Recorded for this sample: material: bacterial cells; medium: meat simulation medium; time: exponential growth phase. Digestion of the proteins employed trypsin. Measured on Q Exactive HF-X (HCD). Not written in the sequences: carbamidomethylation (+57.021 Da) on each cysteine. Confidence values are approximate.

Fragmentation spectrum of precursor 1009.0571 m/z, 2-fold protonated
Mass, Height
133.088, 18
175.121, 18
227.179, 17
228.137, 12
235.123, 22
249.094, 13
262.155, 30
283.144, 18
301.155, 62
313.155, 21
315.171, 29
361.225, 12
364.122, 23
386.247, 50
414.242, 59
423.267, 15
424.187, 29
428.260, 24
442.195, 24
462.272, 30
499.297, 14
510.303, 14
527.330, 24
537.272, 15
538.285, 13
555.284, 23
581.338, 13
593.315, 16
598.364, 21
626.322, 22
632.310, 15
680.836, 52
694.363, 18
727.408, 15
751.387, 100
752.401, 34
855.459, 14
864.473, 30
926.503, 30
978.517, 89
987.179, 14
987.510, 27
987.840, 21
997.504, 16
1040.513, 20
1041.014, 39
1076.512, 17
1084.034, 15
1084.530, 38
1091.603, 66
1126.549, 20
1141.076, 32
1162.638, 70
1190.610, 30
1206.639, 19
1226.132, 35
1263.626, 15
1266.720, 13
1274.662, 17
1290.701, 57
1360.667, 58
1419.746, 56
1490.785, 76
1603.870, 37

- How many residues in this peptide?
  A total of 19 residues.

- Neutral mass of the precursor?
  The expression (m/z − 1.00728) × 2 evaluates to 2016.100 Da.

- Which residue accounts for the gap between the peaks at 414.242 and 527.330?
  The gap is 113.088, which matches leucine or isoleucine (L/I), residue mass 113.084.

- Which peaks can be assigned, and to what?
  y7: 751.387
y9: 978.517
y14: 1490.785
y11: 1162.638
y10: 1091.603
b3: 301.155
b4: 414.242
y12: 1290.701
y13: 1419.746
a4: 386.247
y15: 1603.870
y8: 864.473
y2: 262.155
y4: 462.272
b9: 926.503
internal SNI: 315.171
b5: 527.330
internal SNIL: 428.260
b6: 598.364
b3-18: 283.144
y6: 694.363
y1: 175.121
internal IL: 227.179
y5: 593.315
b7: 727.408
b5-17: 510.303
b6-17: 581.338
b12: 1266.720
internal NI: 228.137
y3: 361.225

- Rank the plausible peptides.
  VSNILAEQAINIGTMTVSR [0.99]
Probable second peptide in the scan: TM[Oxidation]DIGGDKELPYLTLPHEMNPFLGYR (3+, m/z 1008.51): b2 249.094, b3 364.122, y8 997.504, b10 1076.512, y9 1126.549, y11 1360.667